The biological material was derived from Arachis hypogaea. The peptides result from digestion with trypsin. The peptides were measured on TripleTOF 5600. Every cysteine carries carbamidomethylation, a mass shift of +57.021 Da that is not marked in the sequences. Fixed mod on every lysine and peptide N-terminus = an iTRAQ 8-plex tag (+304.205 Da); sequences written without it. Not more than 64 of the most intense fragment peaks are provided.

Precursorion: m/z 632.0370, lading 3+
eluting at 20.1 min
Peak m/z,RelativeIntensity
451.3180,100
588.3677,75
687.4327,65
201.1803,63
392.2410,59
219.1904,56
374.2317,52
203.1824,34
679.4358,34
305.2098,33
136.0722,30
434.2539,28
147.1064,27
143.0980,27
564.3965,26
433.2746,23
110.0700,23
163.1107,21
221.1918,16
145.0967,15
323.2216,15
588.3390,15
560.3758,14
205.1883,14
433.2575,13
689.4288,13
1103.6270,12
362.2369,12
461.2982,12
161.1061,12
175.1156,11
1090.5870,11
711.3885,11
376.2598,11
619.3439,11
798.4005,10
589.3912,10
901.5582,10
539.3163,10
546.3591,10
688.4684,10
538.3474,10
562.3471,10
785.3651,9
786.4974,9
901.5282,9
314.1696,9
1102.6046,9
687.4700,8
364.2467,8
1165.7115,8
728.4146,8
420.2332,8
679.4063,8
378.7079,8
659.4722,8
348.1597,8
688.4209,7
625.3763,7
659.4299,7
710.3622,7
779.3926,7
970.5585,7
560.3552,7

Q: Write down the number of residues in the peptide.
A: 12 amino acid residues.

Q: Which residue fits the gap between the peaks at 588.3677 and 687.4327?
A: With a residue mass of 99.0684, valine (V) matches the gap of 99.0650.

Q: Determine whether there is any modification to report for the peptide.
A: No, there is none to report.

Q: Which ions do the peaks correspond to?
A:
| m/z | ion |
|---|---|
| 451.3180 | y1 |
| 564.3965 | y2 |
| 679.4358 | y3 |
| 392.2410 | b1 |
| 588.3677 | b3 |
| 687.4327 | b4 |
| 786.4974 | b5 |
| 901.5282 | b6 |
| 1102.6046 | b8 |
| 1090.5870 | y7-H2O |
| 970.5585 | b7-H2O |
| 364.2467 | a1 |
| 461.2982 | a2 |
| 560.3758 | a3 |
| 314.1696 | internal VVD |
| 305.2098 | tag ion |

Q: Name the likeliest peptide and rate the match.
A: SPVVVDSNIDLK - 99%

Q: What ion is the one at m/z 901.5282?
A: The m/z 901.5282 peak is b6, meaning the first 6 residues (SPVVVD), charge 1+.

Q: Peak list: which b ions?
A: b1, b3, b4, b5, b6 and b8.

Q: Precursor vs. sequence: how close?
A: We calculate m/z 632.0417, so the error is -7.4 ppm.